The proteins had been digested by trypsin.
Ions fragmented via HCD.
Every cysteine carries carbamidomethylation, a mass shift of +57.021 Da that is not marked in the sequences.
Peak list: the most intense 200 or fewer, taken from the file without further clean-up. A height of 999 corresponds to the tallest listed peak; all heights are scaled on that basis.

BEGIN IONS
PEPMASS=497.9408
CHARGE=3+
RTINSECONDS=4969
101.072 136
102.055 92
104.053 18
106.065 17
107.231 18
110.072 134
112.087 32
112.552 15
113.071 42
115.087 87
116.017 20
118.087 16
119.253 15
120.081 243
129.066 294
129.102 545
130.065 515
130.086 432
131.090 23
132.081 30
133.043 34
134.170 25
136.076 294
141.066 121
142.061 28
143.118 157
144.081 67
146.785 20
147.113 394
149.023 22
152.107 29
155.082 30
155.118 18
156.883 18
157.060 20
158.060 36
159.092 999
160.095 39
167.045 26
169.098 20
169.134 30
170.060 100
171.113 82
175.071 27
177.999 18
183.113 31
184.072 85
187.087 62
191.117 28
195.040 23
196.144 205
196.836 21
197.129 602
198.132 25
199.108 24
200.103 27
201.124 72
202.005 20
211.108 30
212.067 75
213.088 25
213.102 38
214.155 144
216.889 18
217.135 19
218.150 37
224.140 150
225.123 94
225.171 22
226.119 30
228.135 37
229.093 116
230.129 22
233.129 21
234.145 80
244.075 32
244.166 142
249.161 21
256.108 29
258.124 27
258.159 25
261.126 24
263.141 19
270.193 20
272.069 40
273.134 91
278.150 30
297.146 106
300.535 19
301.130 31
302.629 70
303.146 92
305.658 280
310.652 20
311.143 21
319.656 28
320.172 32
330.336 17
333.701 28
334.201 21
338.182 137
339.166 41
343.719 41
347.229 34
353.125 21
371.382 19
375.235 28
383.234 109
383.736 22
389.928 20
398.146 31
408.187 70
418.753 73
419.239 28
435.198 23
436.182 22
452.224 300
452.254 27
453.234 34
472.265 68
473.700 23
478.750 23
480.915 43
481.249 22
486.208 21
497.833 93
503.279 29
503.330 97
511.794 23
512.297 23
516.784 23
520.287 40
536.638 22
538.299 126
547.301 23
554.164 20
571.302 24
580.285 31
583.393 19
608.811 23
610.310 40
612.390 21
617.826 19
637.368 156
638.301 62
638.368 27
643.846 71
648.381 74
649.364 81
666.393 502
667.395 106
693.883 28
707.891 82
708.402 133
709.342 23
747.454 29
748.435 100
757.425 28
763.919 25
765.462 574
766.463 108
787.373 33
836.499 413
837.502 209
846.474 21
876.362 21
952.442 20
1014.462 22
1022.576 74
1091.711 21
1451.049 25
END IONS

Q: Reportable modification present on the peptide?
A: No modification to report.

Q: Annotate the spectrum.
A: immonium W 159.092, y6 765.462, y1-H2O 129.102, y5 666.393, y1-NH3 130.086, y7 836.499, y1 147.113, b4-H2O 452.224, immonium Y 136.076, y7 isotope 837.502, internal AV-CO 143.118, b2-H2O 224.140, a2 214.155, b3-H2O 338.182, a1 101.072, internal NN 229.093, y6 2+ 383.234, y6 isotope 766.463, y5 isotope 667.395, y6-NH3 748.435, y4 503.330, b2-NH3 225.123, internal NW-CO 273.134, internal AV 171.113, y5-NH3 649.364, y2 234.145, y8 1022.576, y5-H2O 648.381, y7 2+ 418.753, internal LS 201.124, b5-H2O 638.301, b3-NH3 339.166, internal YRLS 520.287, immonium W isotope 160.095, internal LN 228.135, y3 347.229, immonium R-NH3 112.087, internal YR 320.172, internal NW 301.130, internal LS-H2O 183.113, y6-H2O 747.454, y8-NH3 2+ 503.279, internal VYR 419.239, y5 2+ 333.701, internal WA 258.124, y1-NH3 isotope 131.090, b6-H2O 709.342, y8 2+ isotope 512.297, y8 2+ 511.794, y6 2+ isotope 383.736, internal WA-CO 230.129, y5 2+ isotope 334.201, internal NNWA 486.208, internal RL 270.193, internal VY 263.141

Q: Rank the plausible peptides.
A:
#1 QLNNWAVYRLSK (0.99)

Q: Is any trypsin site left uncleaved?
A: Missed sites: 1, after R9.